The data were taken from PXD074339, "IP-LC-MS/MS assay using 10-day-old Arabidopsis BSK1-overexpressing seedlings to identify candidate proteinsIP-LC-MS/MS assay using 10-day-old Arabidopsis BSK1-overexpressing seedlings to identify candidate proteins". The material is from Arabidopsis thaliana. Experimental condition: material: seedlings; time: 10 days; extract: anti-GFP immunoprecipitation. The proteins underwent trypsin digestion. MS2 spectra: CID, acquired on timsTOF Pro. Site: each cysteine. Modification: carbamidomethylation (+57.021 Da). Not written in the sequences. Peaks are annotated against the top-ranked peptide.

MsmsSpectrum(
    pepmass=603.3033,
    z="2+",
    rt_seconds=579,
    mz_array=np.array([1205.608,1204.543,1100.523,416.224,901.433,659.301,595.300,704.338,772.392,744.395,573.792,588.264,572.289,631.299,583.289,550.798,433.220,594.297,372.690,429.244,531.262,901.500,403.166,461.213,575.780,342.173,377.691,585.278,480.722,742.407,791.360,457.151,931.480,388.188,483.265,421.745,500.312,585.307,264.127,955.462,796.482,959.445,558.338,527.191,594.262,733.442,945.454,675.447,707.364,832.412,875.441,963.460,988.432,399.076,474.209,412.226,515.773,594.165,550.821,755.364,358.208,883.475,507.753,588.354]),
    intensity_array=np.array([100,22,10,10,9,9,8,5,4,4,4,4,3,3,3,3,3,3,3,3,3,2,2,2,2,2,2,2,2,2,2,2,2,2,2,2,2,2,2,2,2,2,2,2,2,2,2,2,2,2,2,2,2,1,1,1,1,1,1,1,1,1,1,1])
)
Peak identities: 901.433 [b(8)], 659.301 [b(6)], 772.392 [b(7)], 588.264 [b(5)], 631.299 [a(6)], 594.297 [parent-H2O++], 377.691 [b(7)-H2O++], 480.722 [y(9)-H2O++], 755.364 [b(7)-NH3]
Sequences that fit:
#1 RACEAAIEGTK (0.85)
Chemical formula: C48H84N16O18S; Calculated monoisotopic mass: 1204.5870 Da; Error: +4.2 ppm; Matched intensity: 13%; Backbone bonds with an ion: 4 of 10; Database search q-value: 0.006; Neutral mass: 1204.592 Da